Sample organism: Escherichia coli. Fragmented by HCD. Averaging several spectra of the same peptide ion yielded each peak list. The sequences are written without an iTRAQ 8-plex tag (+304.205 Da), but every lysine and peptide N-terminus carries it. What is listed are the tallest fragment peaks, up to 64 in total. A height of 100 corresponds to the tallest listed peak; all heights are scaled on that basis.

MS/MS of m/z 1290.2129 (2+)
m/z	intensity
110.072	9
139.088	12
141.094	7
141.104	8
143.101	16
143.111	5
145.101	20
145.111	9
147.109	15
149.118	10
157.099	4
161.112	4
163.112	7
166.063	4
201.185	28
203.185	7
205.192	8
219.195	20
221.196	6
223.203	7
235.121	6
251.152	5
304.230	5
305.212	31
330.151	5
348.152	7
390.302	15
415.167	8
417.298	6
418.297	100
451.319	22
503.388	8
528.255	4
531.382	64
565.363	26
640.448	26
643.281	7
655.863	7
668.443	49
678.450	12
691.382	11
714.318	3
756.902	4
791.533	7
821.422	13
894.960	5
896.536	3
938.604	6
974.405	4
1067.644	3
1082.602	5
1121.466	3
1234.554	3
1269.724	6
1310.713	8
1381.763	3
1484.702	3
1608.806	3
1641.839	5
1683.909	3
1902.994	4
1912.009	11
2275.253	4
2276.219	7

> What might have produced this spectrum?
#1 IIHPMGEIDAMEFLINK [0.99]

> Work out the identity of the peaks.
110.072: imm H, 235.121: internal HP, 251.152: internal IH, 305.212: tag ion, 390.302: a1, 415.167: internal PMGE, 418.297: b1, 451.319: y1, 503.388: a2, 528.255: internal PMGEI, 531.382: b2, 565.363: y2, 640.448: a3, 643.281: internal PMGEID, 655.863: b9(2+), 668.443: b3, 678.450: y3, 691.382: b10(2+), 756.902: b11(2+), 791.533: y4, 821.422: b12(2+), 894.960: b13(2+), 896.536: b5, 938.604: y5, 1067.644: y6, 1082.602: b7, 1269.724: y8, 1310.713: b9, 1381.763: b10, 1641.839: b12, 1683.909: y12, 1912.009: y14

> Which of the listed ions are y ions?
y1, y2, y3, y4, y5, y6, y8, y12 and y14.

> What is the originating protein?
Transcription termination factor Rho (rho, P0AG30), residues 386 to 402.